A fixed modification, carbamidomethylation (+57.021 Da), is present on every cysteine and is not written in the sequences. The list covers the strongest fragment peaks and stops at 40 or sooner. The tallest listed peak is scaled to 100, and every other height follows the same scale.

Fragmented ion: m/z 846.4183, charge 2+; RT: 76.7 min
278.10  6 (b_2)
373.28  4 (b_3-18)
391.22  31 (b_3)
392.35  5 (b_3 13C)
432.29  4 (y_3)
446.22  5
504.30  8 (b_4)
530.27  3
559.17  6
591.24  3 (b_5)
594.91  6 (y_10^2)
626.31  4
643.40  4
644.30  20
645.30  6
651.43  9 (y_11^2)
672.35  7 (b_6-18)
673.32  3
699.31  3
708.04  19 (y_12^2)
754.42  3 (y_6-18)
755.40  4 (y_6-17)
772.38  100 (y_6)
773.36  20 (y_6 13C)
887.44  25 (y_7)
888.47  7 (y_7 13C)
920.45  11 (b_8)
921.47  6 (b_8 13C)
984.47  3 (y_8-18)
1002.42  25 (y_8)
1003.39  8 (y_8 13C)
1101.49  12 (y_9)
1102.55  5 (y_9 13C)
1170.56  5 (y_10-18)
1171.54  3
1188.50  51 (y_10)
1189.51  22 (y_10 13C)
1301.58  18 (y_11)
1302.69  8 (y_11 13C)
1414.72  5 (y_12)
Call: NYLISVDDPNEERK (prob. 99%)
Modified residues: none; Formula: C72H114N20O27; Theoretical neutral mass: 1690.8162 Da; Precursor error: +3.4 ppm; Backbone bonds with an ion: 8 of 13; Protein match: Phospholipase D family protein (Bd1516, Q6MMV7); Location: 186-199; Organism: Bdellovibrio bacteriovorus; Observed mass: 1690.822 Da

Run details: Protease for the digest: trypsin. How were the ions fragmented? By CID. Low-resolution MS/MS; allow 0.5 m/z on fragment masses.